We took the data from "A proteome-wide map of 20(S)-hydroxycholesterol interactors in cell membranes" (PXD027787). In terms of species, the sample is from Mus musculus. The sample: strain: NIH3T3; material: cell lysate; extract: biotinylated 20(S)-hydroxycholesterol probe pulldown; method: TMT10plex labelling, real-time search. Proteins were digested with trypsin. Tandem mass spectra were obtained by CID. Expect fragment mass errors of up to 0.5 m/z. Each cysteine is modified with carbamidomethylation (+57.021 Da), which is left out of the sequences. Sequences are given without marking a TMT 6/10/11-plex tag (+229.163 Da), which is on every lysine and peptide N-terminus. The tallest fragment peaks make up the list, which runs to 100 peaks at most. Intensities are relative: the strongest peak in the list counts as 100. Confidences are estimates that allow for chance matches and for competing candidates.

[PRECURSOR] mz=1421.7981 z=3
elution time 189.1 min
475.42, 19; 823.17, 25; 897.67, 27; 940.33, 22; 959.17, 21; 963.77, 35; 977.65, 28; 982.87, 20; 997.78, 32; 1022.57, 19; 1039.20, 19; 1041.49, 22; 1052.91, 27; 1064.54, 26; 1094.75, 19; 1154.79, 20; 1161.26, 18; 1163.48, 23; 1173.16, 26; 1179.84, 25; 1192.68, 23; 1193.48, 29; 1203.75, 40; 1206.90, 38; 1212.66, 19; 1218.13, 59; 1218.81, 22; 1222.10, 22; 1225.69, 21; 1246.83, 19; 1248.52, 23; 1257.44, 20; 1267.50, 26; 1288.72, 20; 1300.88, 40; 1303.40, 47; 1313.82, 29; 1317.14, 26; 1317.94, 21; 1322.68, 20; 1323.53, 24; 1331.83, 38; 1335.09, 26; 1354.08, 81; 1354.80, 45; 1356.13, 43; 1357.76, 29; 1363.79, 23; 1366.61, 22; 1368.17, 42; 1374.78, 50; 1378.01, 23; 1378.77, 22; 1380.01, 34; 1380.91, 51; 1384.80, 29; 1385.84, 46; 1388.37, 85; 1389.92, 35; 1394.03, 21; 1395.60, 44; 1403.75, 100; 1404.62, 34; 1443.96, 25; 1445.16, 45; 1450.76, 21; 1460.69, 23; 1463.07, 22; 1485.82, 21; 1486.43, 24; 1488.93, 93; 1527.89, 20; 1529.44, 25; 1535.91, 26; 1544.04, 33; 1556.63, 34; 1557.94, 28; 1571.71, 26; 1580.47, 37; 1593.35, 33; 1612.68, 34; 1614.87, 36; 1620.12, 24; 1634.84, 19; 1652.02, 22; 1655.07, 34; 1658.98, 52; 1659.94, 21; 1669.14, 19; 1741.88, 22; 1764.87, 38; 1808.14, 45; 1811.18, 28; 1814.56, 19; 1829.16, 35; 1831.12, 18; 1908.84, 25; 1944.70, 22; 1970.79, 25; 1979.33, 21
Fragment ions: 977.65 -> y7, 1206.90 -> y9 +QT, 1374.78 -> y11 +PA, 1488.93 -> y12 +N, 1658.98 -> y14 +GI, 1829.16 -> y16 +GI, 1193.48 -> y21++, 1394.03 -> y26++, 1908.84 -> y33++, 1380.91 -> b8, 1620.12 -> b11 +PAA, 1808.14 -> b13 +TS, 940.33 -> b14++ +A, 1218.13 -> b19++, 1246.83 -> b20++ +G, 1303.40 -> b21++ +I, 1331.83 -> b22++ +G, 1388.37 -> b23++ +I, 1445.16 -> b24++ +N, 1529.44 -> b26++ +PA, 1593.35 -> b27++ +Q, 1764.87 -> b31++, 1814.56 -> b32++ +V, 1811.18 -> y16-H2O, 1313.82 -> y24-H2O++, 1094.75 -> b17-H2O++, 1322.68 -> y24++ or b22-H2O++, 1659.94 -> y14 13C
Peptide call: FAAEEFKVPAATSAIITNDGIGINPAQTAGNVFLK - confident, 99%
Formula: C186[13C]12H315N44[15N]3O56
Monoisotopic mass: 4262.3559 Da
Share of listed intensity explained: 34%
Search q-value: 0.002
Species: Mus musculus